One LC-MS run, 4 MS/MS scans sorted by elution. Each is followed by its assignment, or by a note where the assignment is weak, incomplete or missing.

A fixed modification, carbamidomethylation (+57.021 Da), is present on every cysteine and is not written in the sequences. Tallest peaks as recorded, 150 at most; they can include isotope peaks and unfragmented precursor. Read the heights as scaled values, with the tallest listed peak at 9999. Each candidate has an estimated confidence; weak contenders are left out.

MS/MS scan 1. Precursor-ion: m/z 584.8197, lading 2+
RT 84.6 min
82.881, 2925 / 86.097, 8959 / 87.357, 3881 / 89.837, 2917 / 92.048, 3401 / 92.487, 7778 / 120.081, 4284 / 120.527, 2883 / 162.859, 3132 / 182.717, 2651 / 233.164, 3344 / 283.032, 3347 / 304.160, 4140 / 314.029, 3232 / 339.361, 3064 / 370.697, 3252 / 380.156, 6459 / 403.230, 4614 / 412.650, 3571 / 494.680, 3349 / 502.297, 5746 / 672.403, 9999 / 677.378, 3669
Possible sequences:
- [Gln->pyro-Glu]-QANTVGLVVER, 90%
Modifications: cyclisation to pyroglutamate on the N-terminus
Residues the ladder does not order: Q1-V5, G6-L7, E10-R11
Peak identities:
86.097  imm(L/I)
304.160  y2
380.156  b4-18
403.230  y3
502.297  y4
672.403  y6

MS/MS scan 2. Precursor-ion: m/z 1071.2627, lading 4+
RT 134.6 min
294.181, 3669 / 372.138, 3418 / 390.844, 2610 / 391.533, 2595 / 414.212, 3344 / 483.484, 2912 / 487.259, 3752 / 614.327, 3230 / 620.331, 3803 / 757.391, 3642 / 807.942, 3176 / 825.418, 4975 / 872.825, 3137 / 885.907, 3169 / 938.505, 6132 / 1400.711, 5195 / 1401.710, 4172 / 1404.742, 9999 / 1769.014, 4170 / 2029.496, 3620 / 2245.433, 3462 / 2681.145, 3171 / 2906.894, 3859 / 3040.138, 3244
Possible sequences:
- IHYISPNIYCCGAGTAADTEMTTQIISSNLELHSLSTGR, 60%
Peak identities:
414.212  b3
614.327  b5
620.331  y6
757.391  y7
825.418  b7
938.505  b8
1400.711  y13
1401.710  y13 M+1

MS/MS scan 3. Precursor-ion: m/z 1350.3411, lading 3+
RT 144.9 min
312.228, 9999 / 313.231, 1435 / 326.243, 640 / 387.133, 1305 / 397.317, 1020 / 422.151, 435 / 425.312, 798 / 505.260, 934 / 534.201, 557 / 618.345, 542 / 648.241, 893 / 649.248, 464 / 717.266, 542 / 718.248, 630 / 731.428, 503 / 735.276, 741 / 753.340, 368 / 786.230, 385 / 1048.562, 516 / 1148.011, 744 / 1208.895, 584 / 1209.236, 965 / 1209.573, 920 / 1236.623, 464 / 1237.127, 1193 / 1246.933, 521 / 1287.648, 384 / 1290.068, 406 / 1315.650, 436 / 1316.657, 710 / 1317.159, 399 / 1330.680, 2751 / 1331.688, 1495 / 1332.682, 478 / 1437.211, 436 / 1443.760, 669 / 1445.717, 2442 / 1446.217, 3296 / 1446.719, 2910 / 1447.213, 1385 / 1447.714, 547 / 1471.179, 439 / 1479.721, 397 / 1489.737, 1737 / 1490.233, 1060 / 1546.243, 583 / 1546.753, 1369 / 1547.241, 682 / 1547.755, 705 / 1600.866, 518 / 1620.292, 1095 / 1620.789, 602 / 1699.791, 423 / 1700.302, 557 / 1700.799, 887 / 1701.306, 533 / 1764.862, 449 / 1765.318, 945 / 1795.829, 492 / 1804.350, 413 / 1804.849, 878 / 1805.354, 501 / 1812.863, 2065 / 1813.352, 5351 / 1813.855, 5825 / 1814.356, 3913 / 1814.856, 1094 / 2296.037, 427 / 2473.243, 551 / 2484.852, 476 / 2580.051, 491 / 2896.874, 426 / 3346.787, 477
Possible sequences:
- VVLLPECFNSPYGTGFFASYAERIPGESTQLLSEAAK, 90%
Modifications: only the fixed ones
Residues the ladder does not order: V1-L3, P5-E6, C7-F8, N9-S10, P11-Y12, G13-T14, G15-R23, P25-G26, E27-Q30, S33-K37
Peak identities:
312.228  b3
313.231  b3 M+1
326.243  VLL internal
387.133  PEC internal
397.317  a4
422.151  CFN internal
425.312  b4
505.260  y5
534.201  PECF internal
618.345  y6
648.241  PECFN internal
649.248  PECFN internal M+1
731.428  y7
735.276  PECFNS internal
1236.623  y23^2+
1237.127  y23^2+ M+1
1315.650  y25^2+
1330.680  y13
1331.688  y13 M+1
1332.682  y13 M+2
1437.211  b26^2+
1443.760  y14
1445.717  y27^2+
1446.217  y27^2+ M+1
1446.719  y27^2+ M+2
1447.213  y27^2+ M+3
1546.243  y29^2+
1546.753  y29^2+ M+1
1699.791  y31^2+
1700.302  y31^2+ M+1
1700.799  y31^2+ M+2
1701.306  y31^2+ M+3
1804.350  y33-17^2+
1804.849  y33-17^2+ M+1
1805.354  y33-17^2+ M+2
1812.863  y33^2+
1813.352  y33^2+ M+1
1813.855  y33^2+ M+2
1814.356  y33^2+ M+3

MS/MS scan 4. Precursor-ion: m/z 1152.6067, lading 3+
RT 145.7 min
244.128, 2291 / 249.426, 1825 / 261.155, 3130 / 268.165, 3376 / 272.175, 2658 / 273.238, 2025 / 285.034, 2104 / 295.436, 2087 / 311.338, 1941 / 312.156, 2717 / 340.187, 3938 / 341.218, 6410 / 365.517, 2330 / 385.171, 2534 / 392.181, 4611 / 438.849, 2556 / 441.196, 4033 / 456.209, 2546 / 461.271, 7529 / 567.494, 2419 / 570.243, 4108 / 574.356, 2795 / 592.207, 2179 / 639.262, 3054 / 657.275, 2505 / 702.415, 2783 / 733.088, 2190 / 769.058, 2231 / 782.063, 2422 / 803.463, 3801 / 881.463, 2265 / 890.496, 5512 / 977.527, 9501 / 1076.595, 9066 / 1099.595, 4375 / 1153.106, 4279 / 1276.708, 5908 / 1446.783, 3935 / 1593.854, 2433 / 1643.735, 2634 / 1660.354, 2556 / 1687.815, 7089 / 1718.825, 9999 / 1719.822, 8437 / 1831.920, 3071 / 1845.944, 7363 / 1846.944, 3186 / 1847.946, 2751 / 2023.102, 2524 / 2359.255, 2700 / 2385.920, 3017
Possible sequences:
- NILIATGSEVTPFPGIPVDEESIVSSTGALSLNK, 90%
Modifications: none
Residues the ladder does not order: N1-L3, I4-T11, P12-I16, P17-E21, S22-I23, G28-A29, S31-L32, N33-K34
Peak identities:
244.128  y2-17
261.155  y2
268.165  PGI internal
312.156  PVD internal
341.218  b3
441.196  PVDE internal
461.271  y4
570.243  PVDEE internal
574.356  y5
657.275  PVDEES internal
702.415  y7
803.463  y8
890.496  y9
977.527  y10
1076.595  y11
1099.595  b11
1276.708  y13
1593.854  b16-17
1845.944  y18
1846.944  y18 M+1
1847.946  y18 M+2

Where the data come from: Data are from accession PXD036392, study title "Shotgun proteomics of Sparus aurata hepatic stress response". Sample species: Sparus aurata. Digest: trypsin. The measurements were made on Q Exactive.